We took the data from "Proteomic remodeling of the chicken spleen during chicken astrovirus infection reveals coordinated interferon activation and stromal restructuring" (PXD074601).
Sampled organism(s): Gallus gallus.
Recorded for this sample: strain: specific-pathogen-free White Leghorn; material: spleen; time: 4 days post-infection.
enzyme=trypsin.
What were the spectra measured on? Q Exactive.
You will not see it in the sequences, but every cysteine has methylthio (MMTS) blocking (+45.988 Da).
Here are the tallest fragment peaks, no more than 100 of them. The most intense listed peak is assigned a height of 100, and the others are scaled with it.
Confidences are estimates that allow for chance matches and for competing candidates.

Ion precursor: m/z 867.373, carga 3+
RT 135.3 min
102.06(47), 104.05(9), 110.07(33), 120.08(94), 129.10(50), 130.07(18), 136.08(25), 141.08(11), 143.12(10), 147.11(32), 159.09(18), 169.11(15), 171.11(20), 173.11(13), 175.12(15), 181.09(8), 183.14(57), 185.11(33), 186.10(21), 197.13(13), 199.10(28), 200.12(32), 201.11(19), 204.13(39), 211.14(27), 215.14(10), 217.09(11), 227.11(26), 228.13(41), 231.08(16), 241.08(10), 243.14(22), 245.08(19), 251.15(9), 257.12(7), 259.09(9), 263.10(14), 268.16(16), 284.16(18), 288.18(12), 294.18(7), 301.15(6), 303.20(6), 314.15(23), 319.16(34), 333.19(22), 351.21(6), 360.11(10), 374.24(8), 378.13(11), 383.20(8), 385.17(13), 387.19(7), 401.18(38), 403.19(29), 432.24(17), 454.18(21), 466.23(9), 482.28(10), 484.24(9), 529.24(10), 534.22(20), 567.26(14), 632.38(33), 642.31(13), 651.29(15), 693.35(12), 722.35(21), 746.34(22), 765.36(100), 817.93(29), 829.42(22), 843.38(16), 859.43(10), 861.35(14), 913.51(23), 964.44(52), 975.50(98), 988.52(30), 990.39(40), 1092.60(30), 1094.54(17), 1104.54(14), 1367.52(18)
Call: VPATDFDDEFDDEEPLPTIGTCK
Conf.: confident, 99%
Formula: C112H166N24O43S2; Intensity explained: 35%; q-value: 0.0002; Source protein: Formin binding protein 1 (FNBP1, A0A8V1A961); Organism: Gallus gallus
Fragment assignments: {"765.36": "y7", "975.50": "y9", "120.08": "immonium F", "129.10": "y1-H2O", "102.06": "immonium E", "990.39": "b9", "147.11": "y1", "746.34": "b7", "454.18": "y4", "1367.52": "b12", "268.16": "b3", "651.29": "y6-NH3", "1104.54": "y10", "567.26": "y5", "861.35": "b8", "385.17": "int. PATD", "197.13": "b2", "378.13": "int. DFD", "360.11": "int. DDE", "466.23": "b5-H2O", "484.24": "b5", "351.21": "b4-H2O"}